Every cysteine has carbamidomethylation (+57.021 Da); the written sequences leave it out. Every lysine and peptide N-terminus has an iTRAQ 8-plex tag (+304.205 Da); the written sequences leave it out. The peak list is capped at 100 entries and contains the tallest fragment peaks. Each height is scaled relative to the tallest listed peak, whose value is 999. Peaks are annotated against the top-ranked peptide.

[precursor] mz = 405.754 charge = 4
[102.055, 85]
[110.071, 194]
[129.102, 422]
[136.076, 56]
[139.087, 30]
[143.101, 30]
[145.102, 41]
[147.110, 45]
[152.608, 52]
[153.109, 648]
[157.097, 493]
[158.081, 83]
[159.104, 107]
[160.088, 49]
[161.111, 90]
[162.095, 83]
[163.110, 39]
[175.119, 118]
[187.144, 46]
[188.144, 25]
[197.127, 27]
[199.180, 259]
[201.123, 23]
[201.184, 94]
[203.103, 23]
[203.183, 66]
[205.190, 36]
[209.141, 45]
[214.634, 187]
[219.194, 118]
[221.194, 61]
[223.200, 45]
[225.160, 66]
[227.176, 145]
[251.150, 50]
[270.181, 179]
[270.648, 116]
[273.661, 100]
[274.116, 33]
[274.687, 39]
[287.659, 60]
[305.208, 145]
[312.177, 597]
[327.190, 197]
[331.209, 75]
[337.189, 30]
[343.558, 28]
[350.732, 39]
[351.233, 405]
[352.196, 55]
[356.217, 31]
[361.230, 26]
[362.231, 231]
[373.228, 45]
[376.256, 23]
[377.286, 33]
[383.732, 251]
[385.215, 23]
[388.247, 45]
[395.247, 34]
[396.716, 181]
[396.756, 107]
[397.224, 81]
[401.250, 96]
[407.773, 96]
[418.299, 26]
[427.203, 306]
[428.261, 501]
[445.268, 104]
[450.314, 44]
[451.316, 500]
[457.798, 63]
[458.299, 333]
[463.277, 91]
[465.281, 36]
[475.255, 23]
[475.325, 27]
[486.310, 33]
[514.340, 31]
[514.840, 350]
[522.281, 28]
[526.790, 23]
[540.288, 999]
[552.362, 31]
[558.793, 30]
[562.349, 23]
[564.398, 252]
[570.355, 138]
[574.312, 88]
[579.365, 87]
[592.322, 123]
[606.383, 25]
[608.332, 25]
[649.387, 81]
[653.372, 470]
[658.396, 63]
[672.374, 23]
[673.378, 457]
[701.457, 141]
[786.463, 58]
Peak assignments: 451.316 = y1+, 351.233 = y3++, 514.840 = y6++, 458.299 = y5++, 564.398 = y2+, 362.231 = b1+, 110.071 = imm. H, 701.457 = y3+, 570.355 = y7-H2O++, 592.322 = b3+, 445.268 = b2-H2O+, 401.250 = precursor-H2O++++, 407.773 = y4++, 463.277 = b2+, 574.312 = b3-H2O+, 579.365 = y7++, 102.055 = imm. E, 352.196 = int. TLH, 465.281 = int. ITLH, 343.558 = y6+++
Top candidate: GTEITLHLK
Estimated confidence: 99%
Chemical formula: C59[13C]14H126N18[15N]2O20 | Theoretical neutral mass: 1618.9868 Da | Bonds covered: 8 of 8 | Protein match: Heat shock protein 90 (PTTT1_LOCUS36965, A0A8J9SS28) | Organism: Phaeodactylum tricornutum | Neutral mass: 1618.987 Da

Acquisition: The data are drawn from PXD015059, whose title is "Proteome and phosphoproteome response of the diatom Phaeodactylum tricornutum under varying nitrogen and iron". Sample: Phaeodactylum tricornutum. Sample details: material: cells. The digest was prepared with trypsin. Instrument used: LTQ Orbitrap Velos.